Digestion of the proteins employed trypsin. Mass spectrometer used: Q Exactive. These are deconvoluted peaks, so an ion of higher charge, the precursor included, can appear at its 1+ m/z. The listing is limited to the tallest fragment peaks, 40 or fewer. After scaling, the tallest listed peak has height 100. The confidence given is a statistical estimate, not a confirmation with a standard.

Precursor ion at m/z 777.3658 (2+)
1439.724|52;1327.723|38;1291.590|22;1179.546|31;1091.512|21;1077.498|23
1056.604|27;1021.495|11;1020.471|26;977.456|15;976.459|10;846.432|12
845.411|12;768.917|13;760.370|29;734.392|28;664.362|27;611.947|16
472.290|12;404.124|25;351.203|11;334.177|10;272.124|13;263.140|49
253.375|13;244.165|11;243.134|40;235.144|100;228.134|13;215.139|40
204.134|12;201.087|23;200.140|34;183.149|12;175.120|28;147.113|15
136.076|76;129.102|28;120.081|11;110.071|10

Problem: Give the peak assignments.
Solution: 147.11 is y1 +K, 204.13 is y2 +G, 351.20 is y3 +F, 1020.47 is y9, 1091.51 is y10 +A, 1291.59 is y12 +AE, 263.14 is b2 +YV, 334.18 is b3 +A, 129.10 is y1-H2O, 235.14 is a2, 272.12 is internal-AEA, 120.08 is Imm-F, 136.08 is Imm-Y

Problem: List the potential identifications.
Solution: YVAEAGYQTGYFGK
Match confidence: near certain
Alternatives: none in contention